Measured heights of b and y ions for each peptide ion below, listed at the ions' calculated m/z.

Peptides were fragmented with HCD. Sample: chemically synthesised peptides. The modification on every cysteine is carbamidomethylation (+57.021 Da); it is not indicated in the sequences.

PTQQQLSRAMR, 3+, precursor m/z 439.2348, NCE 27
175.119 43 y(1)
199.108 63 b(2)
306.159 3 y(2)
310.668 15 y(5)++
327.166 9 b(3)
367.211 24 y(6)++
377.197 8 y(3)
431.240 47 y(7)++
455.225 8 b(4)
495.269 152 y(8)++
505.773 7 b(9)++
559.298 566 y(9)++
571.293 4 b(10)++
583.283 9 b(5)
609.822 999 y(10)++

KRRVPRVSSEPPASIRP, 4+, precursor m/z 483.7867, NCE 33
116.071 71 y(1)
221.156 20 b(3)++
272.166 16 y(5)++
272.172 16 y(2)
320.692 139 y(6)++
327.214 15 b(8)+++
356.225 32 b(9)+++
369.219 264 y(7)++
385.256 28 y(3)
399.239 495 b(10)+++
431.590 999 b(11)+++
463.941 56 b(12)+++
472.288 231 y(4)
487.620 54 b(13)+++
533.833 26 b(9)++
543.325 310 y(5)
598.355 491 b(10)++
640.378 495 y(6)
646.881 91 b(11)++
737.430 114 y(7)

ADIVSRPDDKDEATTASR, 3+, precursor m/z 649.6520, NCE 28
175.119 35 y(1)
187.071 86 b(2)
262.151 17 y(2)
300.155 290 b(3)
333.188 48 y(3)
399.224 42 b(4)
434.236 147 y(4)
486.256 16 b(5)
489.746 123 y(9)++
535.283 311 y(5)
547.260 386 y(10)++
549.283 20 b(10)++
606.321 353 y(6)
606.796 249 b(11)++
642.357 133 b(6)
653.299 112 y(12)++
671.318 125 b(12)++
706.836 65 b(13)++
731.350 77 y(13)++
735.363 286 y(7)
757.360 29 b(14)++
774.866 739 y(14)++
807.884 11 b(15)++
824.400 999 y(15)++
850.390 386 y(8)
854.437 297 b(8)
880.942 355 y(16)++
886.919 16 b(17)++
938.456 170 y(17)++
969.464 108 b(9)
978.485 43 y(9)
1093.512 27 y(10)
1097.559 47 b(10)
1212.585 12 b(11)

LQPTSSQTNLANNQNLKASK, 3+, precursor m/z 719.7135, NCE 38
147.113 333 y(1)
234.145 383 y(2)
242.150 999 b(2)
305.182 574 y(3)
433.277 486 y(4)
508.778 31 y(9)++
546.361 245 y(5)
657.860 36 y(12)++
660.404 325 y(6)
788.462 105 y(7)
859.445 61 y(16)++
902.505 298 y(8)
909.969 48 y(17)++
958.495 198 y(18)++
1016.548 332 y(9)
1070.548 156 b(10)
1087.585 467 y(10)
1200.670 183 y(11)
1314.712 125 y(12)
1415.760 136 y(13)

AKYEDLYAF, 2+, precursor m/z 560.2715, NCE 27
166.086 999 y(1)
200.139 50 b(2)
237.123 486 y(2)
304.140 1 b(5)++
360.682 9 b(6)++
363.203 27 b(3)
400.187 40 y(3)
442.213 24 b(7)++
477.732 16 b(8)++
492.245 56 b(4)
513.271 5 y(4)
607.272 75 b(5)
720.356 278 b(6)
757.340 1 y(6)
883.420 341 b(7)
920.404 4 y(7)
954.457 268 b(8)
1048.499 3 y(8)

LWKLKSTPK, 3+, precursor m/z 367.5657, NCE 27
147.113 369 y(1)
244.166 162 y(2)
300.171 44 b(2)
345.213 19 y(3)
401.263 311 y(7)++
428.266 56 b(3)
429.266 30 b(7)++
432.245 74 y(4)
494.303 999 y(8)++
541.350 23 b(4)
560.340 83 y(5)
673.424 293 y(6)
801.519 85 y(7)